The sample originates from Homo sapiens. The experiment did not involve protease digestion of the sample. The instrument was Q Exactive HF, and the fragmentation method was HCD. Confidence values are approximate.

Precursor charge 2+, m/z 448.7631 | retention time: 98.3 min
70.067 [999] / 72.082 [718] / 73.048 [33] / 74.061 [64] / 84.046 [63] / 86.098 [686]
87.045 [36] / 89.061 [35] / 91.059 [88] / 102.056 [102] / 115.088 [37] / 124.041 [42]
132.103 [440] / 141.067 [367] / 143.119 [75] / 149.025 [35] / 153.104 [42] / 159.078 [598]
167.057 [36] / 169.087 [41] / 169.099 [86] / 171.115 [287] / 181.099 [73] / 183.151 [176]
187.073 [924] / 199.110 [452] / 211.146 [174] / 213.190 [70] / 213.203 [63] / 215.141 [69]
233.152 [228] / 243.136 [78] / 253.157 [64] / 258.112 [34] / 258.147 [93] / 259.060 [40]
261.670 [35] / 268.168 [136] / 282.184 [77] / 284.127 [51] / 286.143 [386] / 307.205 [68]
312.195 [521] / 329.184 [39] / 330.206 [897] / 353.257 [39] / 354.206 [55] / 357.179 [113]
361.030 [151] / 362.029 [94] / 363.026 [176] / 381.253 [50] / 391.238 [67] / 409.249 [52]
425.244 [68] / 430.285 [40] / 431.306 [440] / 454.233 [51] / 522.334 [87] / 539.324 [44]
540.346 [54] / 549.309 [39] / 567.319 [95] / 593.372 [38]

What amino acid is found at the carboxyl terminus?
Residue: leucine or isoleucine (L/I).

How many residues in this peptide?
9 residues.

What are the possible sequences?
GEVAPLPTL
Reliability: 0.99

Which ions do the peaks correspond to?
70.067 [imm(P)], 187.073 [b2], 330.206 [y3], 72.082 [imm(V)], 86.098 [imm(L/I)], 159.078 [a2], 312.195 [y3-H2O], 199.110 [int(PT)], 132.103 [y1], 286.143 [b3], 171.115 [int(VA)], 233.152 [y2], 183.151 [int(PL-CO)], 211.146 [int(PL)], 268.168 [int(VAP)], 357.179 [b4], 102.056 [imm(E)], 567.319 [b6], 258.147 [a3], 522.334 [y5-H2O], 169.099 [int(AP)], 282.184 [int(APL)], 143.119 [int(VA-CO)], 181.099 [int(PT-H2O)], 215.141 [y2-H2O], 74.061 [imm(T)], 84.046 [imm(E-H2O)], 540.346 [y5], 409.249 [int(PLPT)], 454.233 [b5], 381.253 [int(VAPL)], 539.324 [a6], 329.184 [a4], 549.309 [b6-H2O], 593.372 [y6-H2O]

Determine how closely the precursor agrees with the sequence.
Theory gives m/z 448.7580; the error is then +11.3 ppm.

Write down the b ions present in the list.
b2, b3, b4, b5 and b6.

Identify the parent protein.
Methylcytosine dioxygenase TET1 (TET1, Q8NFU7), residues 1905 to 1913.